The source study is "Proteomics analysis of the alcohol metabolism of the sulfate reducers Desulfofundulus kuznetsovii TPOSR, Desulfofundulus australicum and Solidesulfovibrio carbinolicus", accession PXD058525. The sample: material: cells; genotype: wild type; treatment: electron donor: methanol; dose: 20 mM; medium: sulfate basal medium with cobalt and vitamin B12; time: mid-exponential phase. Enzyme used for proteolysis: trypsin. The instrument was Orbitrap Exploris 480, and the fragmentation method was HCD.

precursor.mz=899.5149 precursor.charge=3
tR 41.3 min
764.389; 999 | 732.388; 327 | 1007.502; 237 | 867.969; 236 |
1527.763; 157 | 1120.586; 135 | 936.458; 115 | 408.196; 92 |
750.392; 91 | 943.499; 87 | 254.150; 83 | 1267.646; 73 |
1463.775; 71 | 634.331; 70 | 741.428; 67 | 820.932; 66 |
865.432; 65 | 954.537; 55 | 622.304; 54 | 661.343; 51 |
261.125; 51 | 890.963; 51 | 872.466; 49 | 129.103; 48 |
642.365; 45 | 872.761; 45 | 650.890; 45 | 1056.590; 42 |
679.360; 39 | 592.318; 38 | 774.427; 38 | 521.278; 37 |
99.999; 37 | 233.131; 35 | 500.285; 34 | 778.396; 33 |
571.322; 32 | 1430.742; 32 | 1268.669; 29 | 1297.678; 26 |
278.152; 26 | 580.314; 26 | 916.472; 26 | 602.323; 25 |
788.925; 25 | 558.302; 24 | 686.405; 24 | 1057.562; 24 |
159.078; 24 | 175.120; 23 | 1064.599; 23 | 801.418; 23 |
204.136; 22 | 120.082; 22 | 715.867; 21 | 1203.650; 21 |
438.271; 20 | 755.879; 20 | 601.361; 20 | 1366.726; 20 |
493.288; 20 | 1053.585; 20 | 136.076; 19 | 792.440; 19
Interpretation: VKPDPAAPGGLLLAVDEVNVVAAGPAAGK - high
PTMs: none
Molecular formula: C121H202N32O37
Calculated monoisotopic mass: 2695.4909 Da
Precursor error: +11.9 ppm
Bonds covered: 8 of 28
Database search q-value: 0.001
Precursor neutral mass: 2695.523 Da
Peak annotations: 741.428 y_9, 954.537 y_11, 872.466 b_10-H2O, 129.103 y_1-H2O, 642.365 y_8, 650.890 b_14^2, 500.285 y_6, 571.322 y_7, 1297.678 y_14, 204.136 y_2